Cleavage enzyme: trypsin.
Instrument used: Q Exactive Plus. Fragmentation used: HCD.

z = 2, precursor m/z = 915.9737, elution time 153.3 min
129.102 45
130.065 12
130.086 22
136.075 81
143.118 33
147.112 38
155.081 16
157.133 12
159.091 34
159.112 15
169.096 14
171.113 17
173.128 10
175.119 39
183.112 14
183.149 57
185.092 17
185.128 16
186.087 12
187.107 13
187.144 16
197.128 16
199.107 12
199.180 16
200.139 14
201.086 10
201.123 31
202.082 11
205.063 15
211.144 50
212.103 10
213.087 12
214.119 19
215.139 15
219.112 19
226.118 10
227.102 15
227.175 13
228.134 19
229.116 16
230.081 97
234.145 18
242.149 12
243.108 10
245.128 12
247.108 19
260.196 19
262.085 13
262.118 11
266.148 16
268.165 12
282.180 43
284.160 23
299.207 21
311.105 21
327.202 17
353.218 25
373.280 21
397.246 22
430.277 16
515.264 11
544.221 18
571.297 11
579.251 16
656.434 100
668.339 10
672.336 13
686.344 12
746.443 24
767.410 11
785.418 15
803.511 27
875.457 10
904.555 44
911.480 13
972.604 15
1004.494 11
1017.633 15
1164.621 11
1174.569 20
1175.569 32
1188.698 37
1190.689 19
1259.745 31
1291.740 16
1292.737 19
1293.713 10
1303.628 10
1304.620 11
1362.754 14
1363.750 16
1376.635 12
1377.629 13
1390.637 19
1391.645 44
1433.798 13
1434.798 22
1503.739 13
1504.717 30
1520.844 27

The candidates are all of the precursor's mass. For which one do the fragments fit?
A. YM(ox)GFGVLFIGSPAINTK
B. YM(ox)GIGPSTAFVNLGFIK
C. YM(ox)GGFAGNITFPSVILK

Choice C, YM(ox)GGFAGNITFPSVILK. The b and y ions that match come to 4 for A, 5 for B and 10 for C.

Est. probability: 0.99
Peaks accounted for:
ion	m/z
y1-18	129.10
y1-17	130.09
immonium Y	136.08
y1	147.11
internal AGN	243.11
b2-64	247.11
y2	260.20
internal M(ox)GG	262.09
internal GGF	262.12
b2	311.11
y3	373.28
y6	656.43
y8	904.56
y9	1017.63
y11	1188.70
y12	1259.75
y15	1520.84
Another precursor seems to contribute: SVPLAATSMLITQGLISK (2+), giving b2 187.11, y2 234.15, b3 284.16, b4 397.25, y7 746.44, y9 972.60, y14 1433.80